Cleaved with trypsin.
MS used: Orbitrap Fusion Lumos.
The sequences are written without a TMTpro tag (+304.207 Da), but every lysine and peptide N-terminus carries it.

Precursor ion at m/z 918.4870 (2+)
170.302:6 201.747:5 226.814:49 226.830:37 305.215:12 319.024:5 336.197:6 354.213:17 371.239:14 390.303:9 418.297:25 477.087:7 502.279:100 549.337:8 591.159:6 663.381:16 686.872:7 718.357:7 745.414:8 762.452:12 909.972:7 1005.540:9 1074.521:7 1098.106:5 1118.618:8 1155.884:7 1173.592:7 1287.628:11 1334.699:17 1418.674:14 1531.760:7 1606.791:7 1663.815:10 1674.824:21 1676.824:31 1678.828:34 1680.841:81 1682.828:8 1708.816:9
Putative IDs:
1. LMNVNELTDMPVR (very strong, 99%)
Mass error: -0.6 ppm
Bond coverage: 8 of 12
Stretches of unproven order: N5-E6, T8-D9, P11-R13
Labelled peaks: cleaved tag 305.215, y3-NH3 354.213, y3 371.239, a1 390.303, b1 418.297, y4 502.279, b2 549.337, b3 663.381, y6 718.357, b4-NH3 745.414, b4 762.452, precursor-NH3++ 909.972, b6 1005.540, y9 1074.521, b7 1118.618, y10 1173.592, y11 1287.628, b9 1334.699, y12 1418.674